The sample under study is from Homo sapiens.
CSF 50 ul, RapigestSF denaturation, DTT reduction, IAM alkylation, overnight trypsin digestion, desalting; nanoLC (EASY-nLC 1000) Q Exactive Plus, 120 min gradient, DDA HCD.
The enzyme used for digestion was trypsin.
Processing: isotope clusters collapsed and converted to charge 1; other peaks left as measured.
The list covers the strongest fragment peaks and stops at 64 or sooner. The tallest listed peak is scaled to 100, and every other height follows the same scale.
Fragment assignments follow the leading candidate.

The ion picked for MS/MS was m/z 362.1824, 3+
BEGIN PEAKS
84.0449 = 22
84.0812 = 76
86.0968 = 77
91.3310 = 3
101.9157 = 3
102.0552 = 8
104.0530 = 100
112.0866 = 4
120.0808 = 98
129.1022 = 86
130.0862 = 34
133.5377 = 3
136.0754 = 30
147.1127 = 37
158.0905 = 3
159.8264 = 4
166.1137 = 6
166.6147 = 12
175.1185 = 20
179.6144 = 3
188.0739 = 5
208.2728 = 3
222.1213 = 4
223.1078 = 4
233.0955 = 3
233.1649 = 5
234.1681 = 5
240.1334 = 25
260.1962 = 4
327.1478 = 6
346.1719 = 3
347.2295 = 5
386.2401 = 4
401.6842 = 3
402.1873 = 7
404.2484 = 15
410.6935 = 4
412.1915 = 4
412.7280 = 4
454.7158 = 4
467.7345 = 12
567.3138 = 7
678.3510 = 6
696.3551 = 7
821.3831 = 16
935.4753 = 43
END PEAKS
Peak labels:
mz,ion
147.1127,y1
260.1962,y2
347.2295,y3
404.2484,y4
567.3138,y5
696.3551,y6
412.7280,y7²⁺
129.1022,y1-H2O
130.0862,y1-NH3
386.2401,y4-H2O
678.3510,y6-H2O
935.4753,y8-H2O
233.0955,a2
84.0449,imm E-H2O
84.0812,imm K-NH3
86.0968,imm L/I
102.0552,imm E
104.0530,imm M
136.0754,imm Y
What it could be: {"MEKEYGSLK": 0.99}
Elemental formula: C47H77N11O16S; Mass error: -1.5 ppm; Share of listed intensity explained: 68%; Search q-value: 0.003; Organism: Homo sapiens; Precursor neutral mass: 1083.525 Da